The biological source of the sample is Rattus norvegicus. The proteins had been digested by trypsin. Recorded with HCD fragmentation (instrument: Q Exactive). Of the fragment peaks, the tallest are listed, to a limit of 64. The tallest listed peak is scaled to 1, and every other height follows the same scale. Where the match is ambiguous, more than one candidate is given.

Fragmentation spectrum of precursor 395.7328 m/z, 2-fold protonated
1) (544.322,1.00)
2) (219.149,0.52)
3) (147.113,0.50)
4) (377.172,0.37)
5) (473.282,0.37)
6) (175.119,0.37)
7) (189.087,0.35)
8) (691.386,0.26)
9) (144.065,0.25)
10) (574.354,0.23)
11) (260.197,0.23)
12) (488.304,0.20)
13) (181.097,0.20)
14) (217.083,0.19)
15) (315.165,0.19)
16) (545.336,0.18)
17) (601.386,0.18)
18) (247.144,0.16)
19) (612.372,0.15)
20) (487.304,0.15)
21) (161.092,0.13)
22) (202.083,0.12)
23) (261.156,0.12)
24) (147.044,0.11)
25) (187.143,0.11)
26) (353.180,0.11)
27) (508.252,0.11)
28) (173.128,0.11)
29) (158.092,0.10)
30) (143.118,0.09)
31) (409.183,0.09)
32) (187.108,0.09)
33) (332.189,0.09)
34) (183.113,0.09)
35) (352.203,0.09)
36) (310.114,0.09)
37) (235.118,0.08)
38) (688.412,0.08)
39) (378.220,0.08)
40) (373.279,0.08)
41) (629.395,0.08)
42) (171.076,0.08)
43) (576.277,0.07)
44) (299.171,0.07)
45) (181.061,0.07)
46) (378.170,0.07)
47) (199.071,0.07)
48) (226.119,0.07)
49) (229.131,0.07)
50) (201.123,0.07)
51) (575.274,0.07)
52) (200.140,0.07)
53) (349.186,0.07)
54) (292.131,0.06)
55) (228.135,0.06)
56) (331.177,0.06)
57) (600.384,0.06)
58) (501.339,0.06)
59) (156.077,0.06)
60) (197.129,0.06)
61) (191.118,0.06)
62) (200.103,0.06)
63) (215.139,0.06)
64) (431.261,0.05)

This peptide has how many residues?
Its length is 8 residues.

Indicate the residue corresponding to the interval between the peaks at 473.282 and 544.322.
Observed difference: 71.040. Matching residue: alanine (A). Residue mass: 71.037.

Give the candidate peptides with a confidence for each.
* VFAGAVAR (98%)

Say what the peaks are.
158.09 → y1-NH3
175.12 → y1
200.10 → internal AGA
219.15 → a2
228.14 → internal GAV
229.13 → b2-H2O
247.14 → b2
299.17 → internal AGAV
473.28 → y5
544.32 → y6
691.39 → y7

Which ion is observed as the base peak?
m/z 544.322 is labelled y6, which refers to the last 6 residues (AGAVAR), charge 1+.